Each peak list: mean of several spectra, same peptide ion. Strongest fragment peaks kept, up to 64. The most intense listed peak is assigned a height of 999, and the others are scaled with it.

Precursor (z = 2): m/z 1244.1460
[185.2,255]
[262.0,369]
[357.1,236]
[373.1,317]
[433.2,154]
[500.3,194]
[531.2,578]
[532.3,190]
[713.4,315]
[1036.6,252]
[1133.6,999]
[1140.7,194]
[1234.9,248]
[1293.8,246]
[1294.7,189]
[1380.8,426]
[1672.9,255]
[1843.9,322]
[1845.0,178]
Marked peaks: 531.2 = b5, 532.3 = b5 isotope, 713.4 = y7, 1036.6 = y10, 1133.6 = y11, 1234.9 = p-H2O^2, 1293.8 = y12, 1294.7 = y12 isotope, 1380.8 = y13, 1843.9 = y18, 1845.0 = y18 isotope
Plausible peptides:
1. VGFNIISGTSMSC[+57.0215]PHVSGLAALLR (very likely)
Modifications: carbamidomethylation on C13 | Matched intensity: 67% | Stretches of unproven order: V1-I5, S7-M11, H15-S17, G18-R24

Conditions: Organism of origin: Zea mays. Fragmented using HCD. Expect fragment mass errors of up to 0.5 m/z.